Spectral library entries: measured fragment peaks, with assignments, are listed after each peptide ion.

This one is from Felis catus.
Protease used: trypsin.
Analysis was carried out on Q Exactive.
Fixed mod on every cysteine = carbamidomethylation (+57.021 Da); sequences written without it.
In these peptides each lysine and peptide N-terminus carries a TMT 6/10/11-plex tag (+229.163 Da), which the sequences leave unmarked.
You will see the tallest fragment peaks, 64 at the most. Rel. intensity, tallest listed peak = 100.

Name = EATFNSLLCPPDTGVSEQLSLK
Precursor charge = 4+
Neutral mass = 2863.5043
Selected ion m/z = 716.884
       m/e  Rel. Int.        Ion
================================
   101.072          9 Q immonium
   102.055          7 E immonium
   120.081         43 F immonium
   133.043         30 C(cam) immonium
   136.076         11
   167.082          7
   173.129         12
   184.072          9
   189.087          6 int(DT-CO)
   199.071          6 int(DT-H2O)
   213.087          9    int(PD)
   217.082         13    int(DT)
   230.096          7
   230.171         35  whole tag
   262.118          7    int(FN)
   310.140         20   int(PPD)
   314.135          7   int(PDT)
   359.213         10         b1
   371.155          8  int(PDTG)
   376.276         85         y1
   396.708          6
   411.188          8  int(PPDT)
   430.250         10         b2
   431.219         37
   433.298          6
   440.224         25
   442.231          7
   468.208          9 int(PPDTG)
   473.331          8
   487.762          8
   489.360         45         y2
   512.851         17
   513.285          7     b3-H2O
   531.299         32         b3
   539.285         14
   567.279         22 int(PPDTGV)
   572.364          6
   576.392        100         y3
   586.391          6
   636.295          9
   654.306          7
   660.352          6     b4-H2O
   678.366         27         b4
   689.477         31         y4
   710.914          9
   764.410          6         a5
   783.346          8
   791.435          7  y13-H2O++
   792.410         33         b5
   800.445         46      y13++
   803.964          8
   817.544          9         y5
   851.446          8         a6
   861.430         43     b6-H2O
   879.442         61         b6
   911.407         11
   946.584          6         y6
   964.528          8         a7
   974.521         10     b7-H2O
   984.473          6
   992.528         41         b7
  1033.608         15         y7
  1105.612         22         b8
  1265.644         13         b9
//
Match confidence: high, 99%

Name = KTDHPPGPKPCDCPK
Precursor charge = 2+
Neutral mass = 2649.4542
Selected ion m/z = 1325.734
       m/e  Rel. Int.        Ion
================================
   175.156          2
   188.160          2
   229.169          1
   230.170         46  whole tag
   314.161          5
   366.212          2
   376.278         12         y1
   386.260          2
   473.329         23         y2
   512.344          2
   559.432          3         a1
   587.426         13         b1
   609.390          6  int(PGPK)
   615.349          2     y3-H2O
   633.359         47         y3
   660.493          2         a2
   678.453          2
   688.469          5         b2
   705.504          7
   706.445         10 int(PPGPK)
   731.519          5
   758.906          3       y9++
   776.297          2
   785.482          2     b3-H2O
   802.501         15
   803.503        100         b3
   807.427          3      y10++
   823.993          2
   855.464          2
   855.957         15      y11++
   884.458          4
   896.563          5
   911.555          3
   912.566         22         a4
   922.557          2     b4-H2O
   939.553          6
   940.562         63         b4
   981.499          7
  1005.468         27         y6
  1009.049          2
  1009.557         15      b12++
  1037.610          2         b5
  1044.071          2
  1078.556         19
  1191.690          2         b7
  1211.151          2
  1215.615          3
  1238.603          2
  1247.159          7
  1303.739          3
  1316.197          3
  1316.721          7 parent-H2O++
  1317.710          7
  1359.663          2
  1459.760          7         y8
  1516.806         13         y9
  1517.775          7
  1554.772          5
  1613.868         11        y10
  1614.832          6
  1645.991          2         b9
  1646.972          2
  1710.915         30        y11
  1847.931          7        y12
//
Match confidence: high, 99%